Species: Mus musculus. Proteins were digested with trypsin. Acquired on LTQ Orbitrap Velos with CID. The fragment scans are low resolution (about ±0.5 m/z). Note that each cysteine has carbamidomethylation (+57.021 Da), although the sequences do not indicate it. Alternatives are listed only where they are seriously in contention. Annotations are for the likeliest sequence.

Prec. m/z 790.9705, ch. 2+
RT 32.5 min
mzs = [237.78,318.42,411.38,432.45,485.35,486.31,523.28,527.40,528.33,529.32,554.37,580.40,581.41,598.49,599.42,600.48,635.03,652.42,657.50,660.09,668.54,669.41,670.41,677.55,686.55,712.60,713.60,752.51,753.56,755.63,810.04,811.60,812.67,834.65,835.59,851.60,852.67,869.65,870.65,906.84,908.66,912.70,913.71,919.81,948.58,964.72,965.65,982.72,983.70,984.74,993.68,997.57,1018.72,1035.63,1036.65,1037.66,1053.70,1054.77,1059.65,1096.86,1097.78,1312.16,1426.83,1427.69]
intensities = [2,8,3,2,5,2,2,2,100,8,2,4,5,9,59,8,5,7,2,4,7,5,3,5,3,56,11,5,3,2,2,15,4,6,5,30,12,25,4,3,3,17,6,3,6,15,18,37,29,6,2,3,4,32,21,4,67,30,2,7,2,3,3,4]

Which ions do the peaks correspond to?
y(2) +YK[Label:13C(6)15N(2)] at 318.42; y(4) +PL at 528.33; y(5) +A at 599.42; y(6) +L at 712.60; y(7) +V at 811.60; y(8) +T at 912.70; y(9) +A at 983.70; y(10) +L at 1096.86; y(12) 2+ +QE at 677.55; b(4) at 485.35; b(5) +L at 598.49; b(8) +ATV at 869.65; b(9) +L at 982.72; b(10) +A at 1053.70; b(13) +PLY at 1426.83; b(5)-H2O at 580.40; b(5)-NH3 at 581.41; b(6)-NH3 at 652.42; b(7)-H2O at 752.51; b(8)-H2O at 851.60; b(9)-H2O at 964.72; b(9)-NH3 at 965.65; b(10)-H2O at 1035.63; b(4) iso1 at 486.31; y(4) iso1 at 529.32; y(5) iso1 at 600.48; y(6) iso1 at 713.60; y(7) iso1 at 812.67; b(8)-H2O iso1 at 852.67; b(8) iso1 at 870.65; y(8) iso1 at 913.71; y(9) iso1 at 984.74; b(10) iso1 at 1054.77; y(10) iso1 at 1097.78

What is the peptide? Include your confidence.
NLQELATVLAPLYK[Label:13C(6)15N(2)] [secure]